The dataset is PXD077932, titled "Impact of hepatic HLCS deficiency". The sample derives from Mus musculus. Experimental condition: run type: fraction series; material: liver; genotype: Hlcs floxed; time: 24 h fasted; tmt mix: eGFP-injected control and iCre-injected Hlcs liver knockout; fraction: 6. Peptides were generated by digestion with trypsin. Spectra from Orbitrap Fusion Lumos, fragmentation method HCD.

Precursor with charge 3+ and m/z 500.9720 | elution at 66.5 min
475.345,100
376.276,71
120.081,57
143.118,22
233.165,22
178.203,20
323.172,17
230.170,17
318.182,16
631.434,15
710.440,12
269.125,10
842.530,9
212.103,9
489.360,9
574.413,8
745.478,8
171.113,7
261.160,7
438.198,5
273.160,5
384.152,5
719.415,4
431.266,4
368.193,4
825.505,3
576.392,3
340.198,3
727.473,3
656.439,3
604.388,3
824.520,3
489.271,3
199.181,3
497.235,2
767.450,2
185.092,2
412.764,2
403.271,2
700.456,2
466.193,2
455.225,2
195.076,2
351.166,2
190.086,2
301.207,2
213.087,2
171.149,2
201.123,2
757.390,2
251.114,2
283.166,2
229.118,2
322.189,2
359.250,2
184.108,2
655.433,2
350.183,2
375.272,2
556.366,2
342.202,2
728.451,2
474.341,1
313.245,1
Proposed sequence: GLFIIDPNGVVK(tmt)
Estimated probability: 99%
Theoretical neutral mass: 1499.8915 Da | Bonds covered: 9 of 11 | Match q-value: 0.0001 | Stretches of unproven order: G1-L2, I5-D6
Assignments:
376.276  y1
475.345  y2
574.413  y3
631.434  y4
745.478  y5
842.530  y6
171.113  b2
318.182  b3
431.266  b4
359.250  y1-NH3
728.451  y5-NH3
825.505  y6-NH3
143.118  a2
403.271  a4
184.108  int. PN-CO
185.092  int. DP-CO
201.123  int. ID-CO
212.103  int. PN
213.087  int. DP
229.118  int. ID
233.165  int. LF-CO
261.160  int. LF
269.125  int. PNG
342.202  int. IID
368.193  int. PNGV
384.152  int. DPNG
489.271  int. FIID
120.081  Imm-F
230.170  intact tag